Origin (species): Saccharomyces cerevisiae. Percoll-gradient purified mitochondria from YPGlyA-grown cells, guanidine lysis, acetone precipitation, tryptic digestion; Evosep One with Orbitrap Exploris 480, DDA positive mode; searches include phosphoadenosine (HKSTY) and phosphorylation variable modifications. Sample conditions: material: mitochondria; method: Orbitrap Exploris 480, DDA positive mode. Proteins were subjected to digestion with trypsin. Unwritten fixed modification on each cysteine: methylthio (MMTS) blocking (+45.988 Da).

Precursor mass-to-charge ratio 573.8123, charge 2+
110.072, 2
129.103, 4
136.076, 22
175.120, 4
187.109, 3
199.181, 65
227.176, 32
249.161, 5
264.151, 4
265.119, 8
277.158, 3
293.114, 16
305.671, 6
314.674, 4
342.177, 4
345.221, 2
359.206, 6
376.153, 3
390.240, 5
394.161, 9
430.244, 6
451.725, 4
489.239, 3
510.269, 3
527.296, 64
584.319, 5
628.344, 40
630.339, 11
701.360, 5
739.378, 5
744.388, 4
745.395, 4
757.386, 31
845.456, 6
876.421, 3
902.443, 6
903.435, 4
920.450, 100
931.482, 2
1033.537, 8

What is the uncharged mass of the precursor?
In daltons, 1145.610, from (m/z − 1.00728) × 2.

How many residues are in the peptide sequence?
10 residues long.

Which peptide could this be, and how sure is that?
{"IIYETPAPSR": 0.99}

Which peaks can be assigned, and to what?
136.08 [imm(Y)] | 175.12 [y1] | 199.18 [a2] | 227.18 [b2] | 249.16 [int. IY-28] | 264.15 [y5^2+] | 265.12 [int. YE-28] | 277.16 [int. IY] | 293.11 [int. YE] | 305.67 [y6-18^2+] | 314.67 [y6^2+] | 342.18 [y3-17] | 359.21 [y3] | 376.15 [int. YET-18] | 390.24 [b3] | 394.16 [int. YET] | 430.24 [y4] | 451.73 [y8-18^2+] | 510.27 [y5-17] | 527.30 [y5] | 628.34 [y6] | 739.38 [y7-18] | 757.39 [y7] | 902.44 [y8-18] | 920.45 [y8] | 1033.54 [y9]

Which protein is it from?
Acetolactate synthase small subunit, mitochondrial (ILV6, P25605), residues 63 to 72.